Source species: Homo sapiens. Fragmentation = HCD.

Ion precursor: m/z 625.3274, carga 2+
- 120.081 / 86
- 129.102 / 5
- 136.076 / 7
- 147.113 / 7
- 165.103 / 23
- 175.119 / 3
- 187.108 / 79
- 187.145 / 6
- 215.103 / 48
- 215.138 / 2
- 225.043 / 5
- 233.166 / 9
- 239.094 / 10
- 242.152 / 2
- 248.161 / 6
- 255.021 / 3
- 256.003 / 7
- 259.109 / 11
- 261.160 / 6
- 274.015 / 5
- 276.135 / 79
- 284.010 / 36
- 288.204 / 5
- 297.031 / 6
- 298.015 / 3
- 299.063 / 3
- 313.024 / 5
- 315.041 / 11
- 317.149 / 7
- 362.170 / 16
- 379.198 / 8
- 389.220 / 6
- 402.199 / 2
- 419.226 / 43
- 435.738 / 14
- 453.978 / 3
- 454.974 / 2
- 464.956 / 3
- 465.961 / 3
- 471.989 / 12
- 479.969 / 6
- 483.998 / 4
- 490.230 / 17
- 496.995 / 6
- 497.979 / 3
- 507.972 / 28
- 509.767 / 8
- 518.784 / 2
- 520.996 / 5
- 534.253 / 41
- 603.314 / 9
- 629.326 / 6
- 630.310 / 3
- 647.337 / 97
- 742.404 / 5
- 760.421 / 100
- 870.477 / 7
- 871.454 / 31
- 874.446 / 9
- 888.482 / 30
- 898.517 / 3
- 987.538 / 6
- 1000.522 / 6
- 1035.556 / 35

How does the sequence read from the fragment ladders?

The precursor is at m/z 625.3274, its charge is 2+, and its neutral mass is 1248.640 Da.

y ions read from the C-terminal end; the starting point is water plus a proton (19.018):
y1 147.113: +128.095 = K
y2 248.161: +101.048 = T
y4 419.226: +171.065 = tentatively G + N, order unknown
y5 534.253: +115.027 = D
y6 647.337: +113.084 = L/I
y7 760.421: +113.084 = L/I
y8 888.482: +128.061 = Q
y9 1035.556: +147.074 = F
Mass difference, last y ion to MH+: 214.09 = tentatively D + V, order unknown

In the b series, reading runs from the N-terminus and begins at a proton (1.007):
b2 215.103: +214.096 = tentatively D + V, order unknown
b3 362.170: +147.067 = F
b4 490.230: +128.060 = Q
b5 603.314: +113.084 = L/I

The steps fix [gap 214.096]FQLLD[gap 171.065]TK, where a mass stands for residues that they leave open. Mass does not tell L from I, so L stands for either.

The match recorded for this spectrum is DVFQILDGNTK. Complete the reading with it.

214.096: DV, 214.095 by calculation
171.065: GN, 171.064 by calculation
The peptide's calculated mass is 1248.635 Da.

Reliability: firm, 99%
Peaks accounted for:
147.113  y1
248.161  y2
419.226  y4
534.253  y5
647.337  y6
760.421  y7
888.482  y8
1035.556  y9
215.103  b2
362.170  b3
490.230  b4
603.314  b5
129.102  y1-H2O
402.199  y4-NH3
629.326  y6-H2O
630.310  y6-NH3
870.477  y8-H2O
871.454  y8-NH3
435.738  y8-H2O^2
509.767  y9-NH3^2
187.108  a2
242.152  internal QI
276.135  internal FQ
389.220  internal FQI
120.081  immonium F